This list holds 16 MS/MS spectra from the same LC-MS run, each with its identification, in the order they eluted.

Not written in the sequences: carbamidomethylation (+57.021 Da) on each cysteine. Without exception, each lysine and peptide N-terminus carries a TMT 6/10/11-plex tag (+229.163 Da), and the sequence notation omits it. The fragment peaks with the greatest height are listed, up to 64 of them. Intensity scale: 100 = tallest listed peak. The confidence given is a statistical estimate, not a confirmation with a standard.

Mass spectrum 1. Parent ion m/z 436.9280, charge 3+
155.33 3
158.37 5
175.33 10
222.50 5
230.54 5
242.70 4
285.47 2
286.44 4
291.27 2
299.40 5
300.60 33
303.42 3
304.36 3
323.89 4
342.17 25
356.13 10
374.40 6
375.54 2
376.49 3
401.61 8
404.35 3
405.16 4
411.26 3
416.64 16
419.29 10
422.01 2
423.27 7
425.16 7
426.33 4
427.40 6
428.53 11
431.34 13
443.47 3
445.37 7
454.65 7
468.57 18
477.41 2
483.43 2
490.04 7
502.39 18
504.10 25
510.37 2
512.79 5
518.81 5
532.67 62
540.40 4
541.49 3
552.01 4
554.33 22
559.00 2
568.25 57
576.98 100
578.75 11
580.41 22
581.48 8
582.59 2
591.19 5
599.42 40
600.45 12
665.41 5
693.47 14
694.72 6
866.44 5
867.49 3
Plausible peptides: {"GRPGLPGAAGAR": "high, 99%"}
Identified fragments:
175.33,y1
374.40,y4
445.37,y5
502.39,y6
599.42,y7
300.60,y7^2
866.44,y10
443.47,b2
540.40,b3
404.35,b6^2
468.57,b8^2
504.10,b9^2
532.67,b10^2
568.25,b11^2
580.41,b4-17
693.47,b5-17
356.13,b5^2 or y4-18
431.34,precursor-18^3
581.48,b4-17 M+1
600.45,y7 M+1
867.49,y10 M+1

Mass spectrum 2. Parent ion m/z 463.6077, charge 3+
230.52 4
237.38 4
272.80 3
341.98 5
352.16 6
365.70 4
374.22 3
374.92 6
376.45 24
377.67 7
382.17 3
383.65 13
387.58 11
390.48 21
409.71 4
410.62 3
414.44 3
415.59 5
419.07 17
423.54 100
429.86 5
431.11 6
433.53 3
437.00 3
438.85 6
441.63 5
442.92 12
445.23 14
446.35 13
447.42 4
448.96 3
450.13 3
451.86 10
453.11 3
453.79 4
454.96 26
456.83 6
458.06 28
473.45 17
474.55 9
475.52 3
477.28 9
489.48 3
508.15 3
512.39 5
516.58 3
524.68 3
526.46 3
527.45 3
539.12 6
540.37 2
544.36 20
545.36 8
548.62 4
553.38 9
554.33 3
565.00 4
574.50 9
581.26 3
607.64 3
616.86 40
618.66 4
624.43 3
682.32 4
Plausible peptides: {"RASWDAPK": "fairly high, 85%"}
Identified fragments:
376.45,y1
473.45,y2
423.54,y5^2 or b5^2
544.36,y3 or b3

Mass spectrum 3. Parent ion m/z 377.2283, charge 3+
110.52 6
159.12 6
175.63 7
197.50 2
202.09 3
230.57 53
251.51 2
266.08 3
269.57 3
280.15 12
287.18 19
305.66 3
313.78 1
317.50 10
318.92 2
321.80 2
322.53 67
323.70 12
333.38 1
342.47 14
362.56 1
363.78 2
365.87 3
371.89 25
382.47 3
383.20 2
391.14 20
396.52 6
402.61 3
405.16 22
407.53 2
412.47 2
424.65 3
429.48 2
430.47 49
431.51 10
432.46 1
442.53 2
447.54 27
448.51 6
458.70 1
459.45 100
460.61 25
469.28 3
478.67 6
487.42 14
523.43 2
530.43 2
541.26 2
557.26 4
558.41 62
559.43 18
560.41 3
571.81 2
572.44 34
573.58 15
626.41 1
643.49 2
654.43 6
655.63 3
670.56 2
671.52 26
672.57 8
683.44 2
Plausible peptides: {"SLQLHFR": "fairly high, 95%"}
Identified fragments:
322.53,y2
459.45,y3
230.57,y3^2
572.44,y4
317.50,b1
430.47,b2
558.41,b3
671.52,b4
405.16,b5^2
478.67,b6^2
431.51,b2 M+1
460.61,y3 M+1
559.43,b3 M+1
573.58,y4 M+1
672.57,b4 M+1

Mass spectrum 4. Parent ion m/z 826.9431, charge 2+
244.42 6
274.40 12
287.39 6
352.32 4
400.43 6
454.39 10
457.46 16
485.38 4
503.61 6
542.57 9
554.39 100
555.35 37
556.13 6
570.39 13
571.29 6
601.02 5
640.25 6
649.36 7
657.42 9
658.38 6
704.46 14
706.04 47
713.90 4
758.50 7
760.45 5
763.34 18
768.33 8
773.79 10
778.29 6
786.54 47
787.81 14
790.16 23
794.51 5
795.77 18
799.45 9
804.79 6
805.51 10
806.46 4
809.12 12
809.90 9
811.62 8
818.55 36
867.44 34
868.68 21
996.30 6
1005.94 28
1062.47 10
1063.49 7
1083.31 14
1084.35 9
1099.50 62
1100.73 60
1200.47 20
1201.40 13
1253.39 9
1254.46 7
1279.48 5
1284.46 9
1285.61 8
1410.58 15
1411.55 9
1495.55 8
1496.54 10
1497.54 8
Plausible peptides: {"GLGLSEPTDAGGPPR": "high, 99%"}
Identified fragments:
554.39,y6
867.44,y9
996.30,y10
1083.31,y11
1253.39,y13
287.39,b1
400.43,b2
457.46,b3
570.39,b4
657.42,b5
786.54,b6
1099.50,b9
1284.46,b12
352.32,y3-17
768.33,b6-18
758.50,a6
542.57,y11^2 or a4
555.35,y6 M+1
571.29,b4 M+1
1084.35,y11 M+1
1254.46,y13 M+1
1285.61,b12 M+1

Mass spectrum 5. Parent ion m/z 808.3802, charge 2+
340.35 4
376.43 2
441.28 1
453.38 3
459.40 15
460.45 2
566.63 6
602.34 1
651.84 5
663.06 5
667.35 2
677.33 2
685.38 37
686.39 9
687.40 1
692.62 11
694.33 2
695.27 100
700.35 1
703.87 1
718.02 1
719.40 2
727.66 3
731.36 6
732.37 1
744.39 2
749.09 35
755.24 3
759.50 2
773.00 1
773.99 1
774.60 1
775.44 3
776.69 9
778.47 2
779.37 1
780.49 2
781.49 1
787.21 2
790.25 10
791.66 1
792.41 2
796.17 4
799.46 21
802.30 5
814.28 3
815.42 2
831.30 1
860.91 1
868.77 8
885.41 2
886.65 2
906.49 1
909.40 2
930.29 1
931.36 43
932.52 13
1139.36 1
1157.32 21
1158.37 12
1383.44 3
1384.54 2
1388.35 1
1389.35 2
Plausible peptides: {"GDEAEAEPEPELT": "high, 99%"}
Identified fragments:
459.40,y4
685.38,y6
814.28,y7
731.36,b5
802.30,b6
931.36,b7
1157.32,b9
1383.44,b11
667.35,y6-18
796.17,y7-18
799.46,precursor-18^2
460.45,y4 M+1
686.39,y6 M+1
732.37,b5 M+1
815.42,y7 M+1
932.52,b7 M+1
1158.37,b9 M+1
1384.54,b11 M+1

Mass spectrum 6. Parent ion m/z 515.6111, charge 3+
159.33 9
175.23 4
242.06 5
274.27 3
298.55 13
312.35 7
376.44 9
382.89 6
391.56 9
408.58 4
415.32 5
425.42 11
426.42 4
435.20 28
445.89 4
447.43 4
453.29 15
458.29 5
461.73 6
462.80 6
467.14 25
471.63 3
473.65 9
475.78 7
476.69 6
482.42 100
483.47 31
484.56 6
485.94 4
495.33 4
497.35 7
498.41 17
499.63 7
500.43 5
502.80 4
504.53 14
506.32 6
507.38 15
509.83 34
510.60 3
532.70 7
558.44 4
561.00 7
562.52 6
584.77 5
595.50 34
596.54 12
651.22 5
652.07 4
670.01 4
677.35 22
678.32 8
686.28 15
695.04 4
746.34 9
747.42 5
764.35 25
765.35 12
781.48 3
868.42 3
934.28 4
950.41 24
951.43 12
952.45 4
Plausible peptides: {"ANFDSWIGLHR": "high, 99%"}
Identified fragments:
175.23,y1
312.35,y2
425.42,y3
482.42,y4
595.50,y5
298.55,y5^2
781.48,y6
391.56,y6^2
868.42,y7
435.20,y7^2
415.32,b2
562.52,b3
677.35,b4
764.35,b5
950.41,b6
475.78,b6^2
561.00,b8^2
686.28,b10^2
746.34,b5-18
509.83,precursor-18^3
159.33,Imm-W
426.42,y3 M+1
483.47,y4 M+1
596.54,y5 M+1
678.32,b4 M+1
765.35,b5 M+1
951.43,b6 M+1

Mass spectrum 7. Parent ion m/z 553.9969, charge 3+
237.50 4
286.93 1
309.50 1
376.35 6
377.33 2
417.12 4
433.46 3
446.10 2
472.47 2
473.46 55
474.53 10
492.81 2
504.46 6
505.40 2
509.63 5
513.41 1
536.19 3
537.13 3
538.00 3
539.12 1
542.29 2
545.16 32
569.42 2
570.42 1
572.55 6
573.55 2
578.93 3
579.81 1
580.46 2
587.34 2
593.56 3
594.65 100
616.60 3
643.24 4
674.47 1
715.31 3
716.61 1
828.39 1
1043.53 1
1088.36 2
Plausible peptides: {"AVIEDM[Oxidation]LAVPK": "high, 98%"}
Identified fragments:
376.35,y1
473.46,y2
237.50,y2^2
572.55,y3
545.16,b8^2
594.65,b9^2
377.33,y1 M+1
474.53,y2 M+1
573.55,y3 M+1

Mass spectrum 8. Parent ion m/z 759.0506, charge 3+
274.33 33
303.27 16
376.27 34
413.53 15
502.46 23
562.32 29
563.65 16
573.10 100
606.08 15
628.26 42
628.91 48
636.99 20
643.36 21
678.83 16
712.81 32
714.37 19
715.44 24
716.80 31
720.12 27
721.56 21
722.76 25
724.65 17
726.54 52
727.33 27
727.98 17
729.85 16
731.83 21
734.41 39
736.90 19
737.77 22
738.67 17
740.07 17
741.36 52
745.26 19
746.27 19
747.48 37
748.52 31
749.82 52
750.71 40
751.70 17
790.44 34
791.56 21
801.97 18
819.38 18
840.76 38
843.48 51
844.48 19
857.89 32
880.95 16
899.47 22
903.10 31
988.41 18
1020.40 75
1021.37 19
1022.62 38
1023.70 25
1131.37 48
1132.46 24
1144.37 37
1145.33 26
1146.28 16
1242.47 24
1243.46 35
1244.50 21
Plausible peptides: {"VQDGTLCQPGSLDICVAGR": "fairly high, 90%"}
Identified fragments:
562.32,y5
790.44,y7
903.10,y8
1144.37,y11
573.10,y11^2
636.99,y12^2
716.80,y13^2
1131.37,b8
643.36,b10^2
857.89,b14^2
1022.62,b17^2
734.41,b12-18^2
843.48,b6 or y16-18^2
791.56,y7 M+1
1132.46,b8 M+1
1145.33,y11 M+1

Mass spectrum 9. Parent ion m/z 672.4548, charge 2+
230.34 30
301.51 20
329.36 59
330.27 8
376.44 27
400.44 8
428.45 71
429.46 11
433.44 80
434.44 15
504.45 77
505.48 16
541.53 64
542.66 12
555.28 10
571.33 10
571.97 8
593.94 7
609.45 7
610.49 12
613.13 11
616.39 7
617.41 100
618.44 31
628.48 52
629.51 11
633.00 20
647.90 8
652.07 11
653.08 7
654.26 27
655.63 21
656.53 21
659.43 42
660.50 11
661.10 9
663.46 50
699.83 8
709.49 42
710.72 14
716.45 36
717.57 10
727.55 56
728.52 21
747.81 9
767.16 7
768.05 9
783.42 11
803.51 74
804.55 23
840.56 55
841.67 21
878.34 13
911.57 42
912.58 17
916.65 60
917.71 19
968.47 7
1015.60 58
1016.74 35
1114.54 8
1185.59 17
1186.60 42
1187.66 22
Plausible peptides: {"VVLSVIAGK": "high, 99%"}
Identified fragments:
376.44,y1
433.44,y2
504.45,y3
617.41,y4
716.45,y5
803.51,y6
916.65,y7
1015.60,y8
329.36,b1
428.45,b2
541.53,b3
628.48,b4
727.55,b5
840.56,b6
911.57,b7
968.47,b8
610.49,b4-18
709.49,b5-18
400.44,a2
663.46,precursor-18^2
429.46,b2 M+1
434.44,y2 M+1
505.48,y3 M+1
542.66,b3 M+1
618.44,y4 M+1
629.51,b4 M+1
717.57,y5 M+1
728.52,b5 M+1
804.55,y6 M+1
841.67,b6 M+1
912.58,b7 M+1
917.71,y7 M+1
1016.74,y8 M+1

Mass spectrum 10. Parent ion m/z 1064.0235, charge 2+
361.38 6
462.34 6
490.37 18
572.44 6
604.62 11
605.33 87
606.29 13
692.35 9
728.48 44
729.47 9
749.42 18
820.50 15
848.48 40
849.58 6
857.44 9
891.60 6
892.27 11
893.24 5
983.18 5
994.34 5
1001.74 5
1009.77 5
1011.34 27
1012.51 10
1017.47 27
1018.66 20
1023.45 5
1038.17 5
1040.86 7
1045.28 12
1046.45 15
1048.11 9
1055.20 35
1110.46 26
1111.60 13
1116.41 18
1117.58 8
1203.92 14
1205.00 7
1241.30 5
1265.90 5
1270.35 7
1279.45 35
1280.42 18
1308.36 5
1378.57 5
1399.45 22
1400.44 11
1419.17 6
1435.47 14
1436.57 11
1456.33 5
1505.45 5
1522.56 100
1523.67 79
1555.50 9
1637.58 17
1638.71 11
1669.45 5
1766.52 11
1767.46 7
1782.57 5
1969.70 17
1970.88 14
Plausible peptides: {"MEDSGVYVCEGVNLIGR": "high, 99%"}
Identified fragments:
572.44,y5
728.48,y7
857.44,y8
1017.47,y9
1116.41,y10
1279.45,y11
1378.57,y12
1435.47,y13
1522.56,y14
1637.58,y15
1766.52,y16
490.37,b2
605.33,b3
692.35,b4
749.42,b5
848.48,b6
1011.34,b7
1110.46,b8
1270.35,b9
1399.45,b10
1456.33,b11
1555.50,b12
1669.45,b13
1782.57,b14
994.34,b7-17
462.34,a2
820.50,a6
1055.20,precursor-18^2
606.29,b3 M+1
729.47,y7 M+1
849.58,b6 M+1
1012.51,b7 M+1
1018.66,y9 M+1
1111.60,b8 M+1
1117.58,y10 M+1
1280.42,y11 M+1
1400.44,b10 M+1
1436.57,y13 M+1
1523.67,y14 M+1
1638.71,y15 M+1
1767.46,y16 M+1

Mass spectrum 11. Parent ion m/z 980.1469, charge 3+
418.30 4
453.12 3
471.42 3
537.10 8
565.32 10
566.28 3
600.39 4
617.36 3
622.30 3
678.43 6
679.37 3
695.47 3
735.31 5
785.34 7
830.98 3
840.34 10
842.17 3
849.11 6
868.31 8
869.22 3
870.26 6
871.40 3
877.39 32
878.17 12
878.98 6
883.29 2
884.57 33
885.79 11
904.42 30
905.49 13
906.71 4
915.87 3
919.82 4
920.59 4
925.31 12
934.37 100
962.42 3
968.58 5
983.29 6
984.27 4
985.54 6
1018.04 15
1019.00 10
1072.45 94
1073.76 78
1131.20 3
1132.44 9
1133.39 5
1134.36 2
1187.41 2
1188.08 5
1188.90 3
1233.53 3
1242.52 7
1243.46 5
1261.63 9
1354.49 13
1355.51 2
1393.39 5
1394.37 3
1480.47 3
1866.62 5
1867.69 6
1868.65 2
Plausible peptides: {"LQEGGAVTM[Oxidation]TCSSEGLPAPEIFWGR": "high, 99%"}
Identified fragments:
418.30,y3
565.32,y4
678.43,y5
904.42,y7
1072.45,y9
1242.52,y11
471.42,b2
600.39,b3
785.34,b6
884.57,b7
985.54,b8
1132.44,b9
1233.53,b10
1480.47,b12
849.11,b14^2
877.39,b15^2
1866.62,b16
934.37,b16^2
1018.04,b18^2
1131.20,b20^2
868.31,b15-18^2
840.34,b14-18^2 or b14-17^2
925.31,b16-18^2 or b16-17^2
1354.49,b23^2 or y12-17
566.28,y4 M+1
679.37,y5 M+1
905.49,y7 M+1
1133.39,b9 M+1
1243.46,y11 M+1
1867.69,b16 M+1

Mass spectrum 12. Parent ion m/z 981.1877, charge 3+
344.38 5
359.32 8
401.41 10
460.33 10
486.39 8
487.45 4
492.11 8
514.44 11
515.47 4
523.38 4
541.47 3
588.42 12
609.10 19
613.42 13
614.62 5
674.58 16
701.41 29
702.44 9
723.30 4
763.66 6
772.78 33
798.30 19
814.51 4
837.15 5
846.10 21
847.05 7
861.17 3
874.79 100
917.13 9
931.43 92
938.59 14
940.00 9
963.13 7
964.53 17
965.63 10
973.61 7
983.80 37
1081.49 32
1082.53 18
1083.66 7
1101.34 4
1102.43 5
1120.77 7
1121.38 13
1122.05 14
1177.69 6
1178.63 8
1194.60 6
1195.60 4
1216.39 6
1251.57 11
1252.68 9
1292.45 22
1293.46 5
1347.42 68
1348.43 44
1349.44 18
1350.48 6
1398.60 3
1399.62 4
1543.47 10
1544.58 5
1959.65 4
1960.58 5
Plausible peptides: {"LQCENVQDMPVFGIVPAIIQTPSR": "high, 99%"}
Identified fragments:
359.32,y3
460.33,y4
588.42,y5
701.41,y6
814.51,y7
1081.49,y10
541.47,y10^2
1194.60,y11
1251.57,y12
1398.60,y13
798.30,y15^2
973.61,b6
1101.34,b7
1216.39,b8
1347.42,b9
1543.47,b11
772.78,b11^2
846.10,b12^2
874.79,b13^2
931.43,b14^2
1121.38,b18^2
1292.45,b21^2
964.53,y9-18
702.44,y6 M+1
965.63,y9-18 M+1
1082.53,y10 M+1
1195.60,y11 M+1
1252.68,y12 M+1
1348.43,b9 M+1
1399.62,y13 M+1
1544.58,b11 M+1

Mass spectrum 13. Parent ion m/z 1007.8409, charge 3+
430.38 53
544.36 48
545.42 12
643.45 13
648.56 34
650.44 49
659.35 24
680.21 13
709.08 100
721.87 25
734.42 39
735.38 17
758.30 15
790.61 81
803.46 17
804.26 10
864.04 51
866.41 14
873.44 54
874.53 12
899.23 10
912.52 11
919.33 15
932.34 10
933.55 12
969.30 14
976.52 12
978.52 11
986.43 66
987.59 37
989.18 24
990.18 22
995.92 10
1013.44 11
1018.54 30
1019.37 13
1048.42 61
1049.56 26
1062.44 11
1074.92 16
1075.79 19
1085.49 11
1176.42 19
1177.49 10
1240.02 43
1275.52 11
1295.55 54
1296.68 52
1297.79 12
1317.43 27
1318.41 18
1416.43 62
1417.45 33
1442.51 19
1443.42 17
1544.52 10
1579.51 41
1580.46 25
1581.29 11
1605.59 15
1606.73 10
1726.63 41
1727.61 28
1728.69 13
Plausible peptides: {"SEASEWEPTAVYFPLVLDDVNPSAR": "high, 99%"}
Identified fragments:
430.38,y4
544.36,y5
643.45,y6
758.30,y7
873.44,y8
986.43,y9
1085.49,y10
1295.55,y12
648.56,y12^2
1442.51,y13
721.87,y13^2
1605.59,y14
803.46,y14^2
919.33,b6
1048.42,b7
1317.43,b10
659.35,b10^2
1416.43,b11
1579.51,b12
790.61,b12^2
1726.63,b13
864.04,b13^2
912.52,b14^2
1018.54,b16^2
1074.92,b17^2
1240.02,b20^2
978.52,y18-18^2
969.30,y9-17 or b15^2
545.42,y5 M+1
874.53,y8 M+1
1049.56,b7 M+1
1318.41,b10 M+1
1417.45,b11 M+1
1443.42,y13 M+1
1580.46,b12 M+1
1606.73,y14 M+1
1727.61,b13 M+1

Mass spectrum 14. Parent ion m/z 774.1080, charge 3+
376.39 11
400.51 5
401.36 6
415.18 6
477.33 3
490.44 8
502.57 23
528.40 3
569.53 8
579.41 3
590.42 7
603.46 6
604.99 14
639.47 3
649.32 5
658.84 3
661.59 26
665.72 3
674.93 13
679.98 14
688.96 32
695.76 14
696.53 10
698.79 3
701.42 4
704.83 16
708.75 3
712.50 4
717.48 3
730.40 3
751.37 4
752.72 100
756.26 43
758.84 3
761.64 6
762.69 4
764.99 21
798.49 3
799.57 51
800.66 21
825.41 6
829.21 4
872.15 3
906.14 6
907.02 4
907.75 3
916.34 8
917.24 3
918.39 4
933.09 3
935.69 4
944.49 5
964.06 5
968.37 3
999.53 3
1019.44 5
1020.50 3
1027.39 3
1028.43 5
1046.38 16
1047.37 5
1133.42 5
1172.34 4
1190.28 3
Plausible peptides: {"YPDFAAGWALSIPLVNK": "fairly high, 90%"}
Identified fragments:
376.39,y1
799.57,y5
604.99,b9^2
661.59,b10^2
704.83,b11^2
752.72,b12-18^2 or b4
800.66,y5 M+1

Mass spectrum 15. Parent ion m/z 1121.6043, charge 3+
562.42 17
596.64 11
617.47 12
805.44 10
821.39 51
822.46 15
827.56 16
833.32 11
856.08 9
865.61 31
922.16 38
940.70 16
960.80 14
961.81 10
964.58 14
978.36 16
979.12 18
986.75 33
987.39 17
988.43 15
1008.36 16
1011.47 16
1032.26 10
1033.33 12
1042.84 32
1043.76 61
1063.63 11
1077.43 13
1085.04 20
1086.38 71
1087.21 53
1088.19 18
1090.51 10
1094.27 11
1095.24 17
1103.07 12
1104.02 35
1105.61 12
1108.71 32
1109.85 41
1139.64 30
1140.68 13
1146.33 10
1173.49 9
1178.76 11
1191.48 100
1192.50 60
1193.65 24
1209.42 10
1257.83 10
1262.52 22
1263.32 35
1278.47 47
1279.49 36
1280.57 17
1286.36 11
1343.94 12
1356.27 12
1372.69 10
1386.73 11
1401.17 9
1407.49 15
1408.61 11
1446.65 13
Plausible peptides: {"GIINSILAQSCTEILELSPSSVCVGEK": "fairly high, 90%"}
Identified fragments:
562.42,y3
821.39,y5
1191.48,y9
1278.47,y10
827.56,b6
940.70,b7
1011.47,b8
1139.64,b9
1386.73,b11
865.61,b14^2
922.16,b15^2
986.75,b16^2
1042.84,b17^2
1086.38,b18^2
1178.76,b20^2
1401.17,b24^2
1173.49,y9-18
1077.43,y8-17 or b18-18^2
822.46,y5 M+1
1140.68,b9 M+1
1192.50,y9 M+1
1279.49,y10 M+1

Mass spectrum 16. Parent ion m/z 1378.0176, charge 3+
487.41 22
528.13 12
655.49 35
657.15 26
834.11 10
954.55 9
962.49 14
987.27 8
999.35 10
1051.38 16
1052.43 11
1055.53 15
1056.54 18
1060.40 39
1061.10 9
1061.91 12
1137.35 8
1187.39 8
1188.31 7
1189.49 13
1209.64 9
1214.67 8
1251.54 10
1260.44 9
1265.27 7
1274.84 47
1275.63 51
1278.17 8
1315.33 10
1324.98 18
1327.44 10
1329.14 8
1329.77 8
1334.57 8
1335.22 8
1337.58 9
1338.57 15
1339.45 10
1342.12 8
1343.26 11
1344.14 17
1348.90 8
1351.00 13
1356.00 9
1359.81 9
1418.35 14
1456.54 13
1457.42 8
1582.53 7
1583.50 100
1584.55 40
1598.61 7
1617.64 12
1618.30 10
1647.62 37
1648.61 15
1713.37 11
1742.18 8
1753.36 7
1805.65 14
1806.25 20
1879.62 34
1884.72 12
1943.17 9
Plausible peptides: {"SGLPAPWLSLSGDDSGDLLPGGNLPPEAEPQGANAFPATS": "fairly high, 90%"}
Identified fragments:
1060.40,y11
1189.49,y12
1260.44,y13
1583.50,y16
487.41,b3
655.49,b5
1051.38,b8
1251.54,b10
1338.57,b11
1884.72,b17
1275.63,b24^2
1713.37,b33^2
1806.25,b35^2
1879.62,b36^2
1209.64,b23-18^2
1052.43,b8 M+1
1339.45,b11 M+1
1584.55,y16 M+1

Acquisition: The sample was obtained from Mus musculus. The study looks for cell-surface interaction partners of the glycan binding protein galectin-1 in mouse myoblasts, since these interactions influence myogenic differentiation. A proximity labeling (APEX) galectin-1 construct biotinylated nearby proteins, which were enriched on streptavidin and quantified by TMT-multiplexed LC-MS/MS. Lysate methanol-precipitated, dissolved in urea, reduced with TCEP, alkylated with iodoacetamide, biotinylated proteins enriched on streptavidin beads, trypsin digested, TMT labeled and pooled; EASY PepMap RSLC C18 nanoLC on Orbitrap Fusion Tribrid. Recorded for this sample: strain: C2C12; material: myoblast cells; treatment: APEX-galectin-1 proximity labeling; extract: streptavidin enrichment of biotinylated proteins. Proteolysis was carried out with trypsin. Instrument: Orbitrap Fusion, CID. Fragments were measured at unit resolution, so match them within 0.5 m/z.